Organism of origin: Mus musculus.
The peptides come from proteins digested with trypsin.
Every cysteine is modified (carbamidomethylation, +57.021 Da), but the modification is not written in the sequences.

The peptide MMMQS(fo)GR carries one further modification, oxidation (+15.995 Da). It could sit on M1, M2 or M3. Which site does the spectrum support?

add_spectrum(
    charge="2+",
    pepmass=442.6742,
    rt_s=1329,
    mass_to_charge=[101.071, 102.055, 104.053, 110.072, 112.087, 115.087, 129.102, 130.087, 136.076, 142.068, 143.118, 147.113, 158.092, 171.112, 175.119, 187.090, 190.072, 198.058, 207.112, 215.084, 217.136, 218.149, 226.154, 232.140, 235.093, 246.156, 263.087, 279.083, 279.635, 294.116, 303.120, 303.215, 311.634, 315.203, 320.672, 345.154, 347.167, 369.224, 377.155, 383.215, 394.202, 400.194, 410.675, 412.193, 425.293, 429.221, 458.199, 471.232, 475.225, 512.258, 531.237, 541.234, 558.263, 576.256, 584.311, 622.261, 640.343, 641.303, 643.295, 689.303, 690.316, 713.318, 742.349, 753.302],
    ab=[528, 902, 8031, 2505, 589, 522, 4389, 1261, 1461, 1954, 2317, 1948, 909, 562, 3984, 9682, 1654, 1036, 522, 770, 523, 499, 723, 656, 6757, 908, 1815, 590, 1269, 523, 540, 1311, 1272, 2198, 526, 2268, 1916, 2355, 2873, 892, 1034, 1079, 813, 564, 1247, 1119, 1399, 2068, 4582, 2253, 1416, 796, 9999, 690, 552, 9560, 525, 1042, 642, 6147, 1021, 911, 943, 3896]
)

The modified site is M3, giving MMM(ox)QS(fo)GR. Fits M3, not M2: b2 at 263.087, y5 2+ at 311.634 and y5 at 622.261. y6 2+ at 377.155, y5 at 622.261 and y6 at 753.302 can be explained by M3 but not by M1.

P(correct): 0.90
Peak assignments: 101.071 = imm(Q), 104.053 = imm(M), 112.087 = imm(R-NH3), 158.092 = y1-NH3, 175.119 = y1, 232.140 = y2, 235.093 = a2, 263.087 = b2, 279.635 = y5-CH4SO 2+, 303.120 = y5-NH3 2+, 311.634 = y5 2+, 345.154 = y6-CH4SO 2+, 347.167 = y3, 377.155 = y6 2+, 410.675 = precursor-CH4SO 2+, 458.199 = y4-NH3, 475.225 = y4, 558.263 = y5-CH4SO, 622.261 = y5, 689.303 = y6-CH4SO, 753.302 = y6